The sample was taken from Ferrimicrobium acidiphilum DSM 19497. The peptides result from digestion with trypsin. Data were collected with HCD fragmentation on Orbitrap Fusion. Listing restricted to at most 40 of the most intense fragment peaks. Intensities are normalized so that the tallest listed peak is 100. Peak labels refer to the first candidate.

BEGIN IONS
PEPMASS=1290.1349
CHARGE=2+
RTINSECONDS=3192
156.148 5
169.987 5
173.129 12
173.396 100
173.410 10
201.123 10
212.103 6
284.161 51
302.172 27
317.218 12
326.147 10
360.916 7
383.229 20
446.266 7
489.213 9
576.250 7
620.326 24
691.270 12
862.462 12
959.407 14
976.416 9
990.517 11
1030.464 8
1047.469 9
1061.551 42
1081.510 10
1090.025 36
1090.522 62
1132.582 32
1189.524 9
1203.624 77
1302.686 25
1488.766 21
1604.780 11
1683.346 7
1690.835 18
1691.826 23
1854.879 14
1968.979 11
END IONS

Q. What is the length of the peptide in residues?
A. 24 residues long.

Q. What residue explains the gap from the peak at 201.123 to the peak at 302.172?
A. Between the peaks lies a gap of 101.049, matching threonine (T), for which the residue mass is 101.048.

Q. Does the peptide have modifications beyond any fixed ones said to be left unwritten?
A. No, none to report.

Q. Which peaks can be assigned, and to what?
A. y3 at 317.218, y4 at 446.266, y6 at 620.326, y8 at 862.462, y9 at 990.517, y10 at 1061.551, y11 at 1132.582, y12 at 1203.624, y13 at 1302.686, y14 at 1488.766, y16 at 1690.835, y20++ at 1090.025, b2 at 201.123, b3 at 302.172, y20-NH3++ at 1081.510, b3-H2O at 284.161, b4-H2O at 383.229, a2 at 173.129, internal PN at 212.103, internal PNN at 326.147, internal PNNY at 489.213, internal PNNYSD at 691.270, y20++ 13C at 1090.522, y16 13C at 1691.826

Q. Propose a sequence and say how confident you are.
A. SITVPNNYSDWVAAAQEISSELGK (firm)

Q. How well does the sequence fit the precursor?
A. theoretical_mz=1290.1348; error=+0.1 ppm.